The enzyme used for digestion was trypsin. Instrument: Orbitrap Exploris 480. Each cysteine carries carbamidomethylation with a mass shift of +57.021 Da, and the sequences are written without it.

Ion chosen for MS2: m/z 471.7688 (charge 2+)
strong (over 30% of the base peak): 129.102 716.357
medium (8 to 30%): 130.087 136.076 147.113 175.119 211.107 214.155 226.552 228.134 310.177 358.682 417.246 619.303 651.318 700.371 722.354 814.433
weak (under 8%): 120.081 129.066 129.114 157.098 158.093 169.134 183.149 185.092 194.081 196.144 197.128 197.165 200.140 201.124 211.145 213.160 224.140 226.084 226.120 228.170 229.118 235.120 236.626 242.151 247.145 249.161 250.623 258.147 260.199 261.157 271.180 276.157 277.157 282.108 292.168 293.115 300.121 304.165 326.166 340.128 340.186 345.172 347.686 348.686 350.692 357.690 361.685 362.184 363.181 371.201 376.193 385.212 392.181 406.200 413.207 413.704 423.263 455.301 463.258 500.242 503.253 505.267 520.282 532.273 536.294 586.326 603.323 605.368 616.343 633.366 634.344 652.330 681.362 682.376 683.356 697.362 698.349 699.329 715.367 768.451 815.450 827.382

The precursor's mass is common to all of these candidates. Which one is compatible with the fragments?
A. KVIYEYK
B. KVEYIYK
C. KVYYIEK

Answer: B

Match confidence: 99%
Labelled peaks:
m/z 129.10: y1-H2O
m/z 130.09: y1-NH3
m/z 136.08: immonium Y
m/z 147.11: y1
m/z 211.15: b2-NH3
m/z 228.17: b2
m/z 292.17: y2-H2O
m/z 310.18: y2
m/z 340.19: b3-NH3
m/z 423.26: y3
m/z 463.26: prec-NH3 2+
m/z 503.25: b4-NH3
m/z 520.28: b4
m/z 586.33: y4
m/z 605.37: a5
m/z 616.34: b5-NH3
m/z 633.37: b5
m/z 697.36: y5-H2O
m/z 698.35: y5-NH3
m/z 715.37: y5
m/z 814.43: y6